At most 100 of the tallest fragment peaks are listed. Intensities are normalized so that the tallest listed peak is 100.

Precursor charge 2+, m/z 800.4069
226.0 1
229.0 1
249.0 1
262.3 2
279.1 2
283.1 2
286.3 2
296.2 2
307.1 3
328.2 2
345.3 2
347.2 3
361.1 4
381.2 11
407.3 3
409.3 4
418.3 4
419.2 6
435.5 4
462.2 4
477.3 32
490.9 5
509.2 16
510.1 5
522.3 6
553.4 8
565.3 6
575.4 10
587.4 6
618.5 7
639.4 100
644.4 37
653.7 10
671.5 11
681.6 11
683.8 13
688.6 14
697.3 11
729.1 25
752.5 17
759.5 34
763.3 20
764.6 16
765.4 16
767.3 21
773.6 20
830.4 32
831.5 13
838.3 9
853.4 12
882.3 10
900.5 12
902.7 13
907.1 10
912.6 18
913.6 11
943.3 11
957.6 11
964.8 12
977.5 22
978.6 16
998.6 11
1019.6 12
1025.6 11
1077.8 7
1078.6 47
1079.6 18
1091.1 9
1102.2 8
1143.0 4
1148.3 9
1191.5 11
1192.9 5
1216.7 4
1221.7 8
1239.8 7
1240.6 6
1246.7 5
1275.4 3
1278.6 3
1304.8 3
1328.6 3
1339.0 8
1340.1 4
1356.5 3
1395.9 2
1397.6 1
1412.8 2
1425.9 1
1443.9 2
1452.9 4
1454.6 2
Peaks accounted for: y3 +VDK (361.1), y6 +PSV (644.4), y7 +D (759.5), y8 +A (830.4), y9 +F (977.5), y10 +T (1078.6), y11 +I (1191.5), b4 (409.3), b5 +I (522.3), b7-H2O (752.5), b12-H2O (1221.7), a4 (381.2), a10 (1025.6), y8 M+1 (831.5), y9 M+1 (978.6), y10 M+1 (1079.6)
Best match: GFGFITFADPSVVDK
Confidence in the match: high
Molecular formula: C76H110N16O22; Error: +0.7 ppm; Cleavages seen: 7 of 14; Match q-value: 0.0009; Observed mass: 1598.799 Da

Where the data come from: Source species: Arabidopsis thaliana. enzyme=trypsin. The peptides were measured on LTQ Orbitrap Velos. Expect fragment mass errors of up to 0.5 m/z.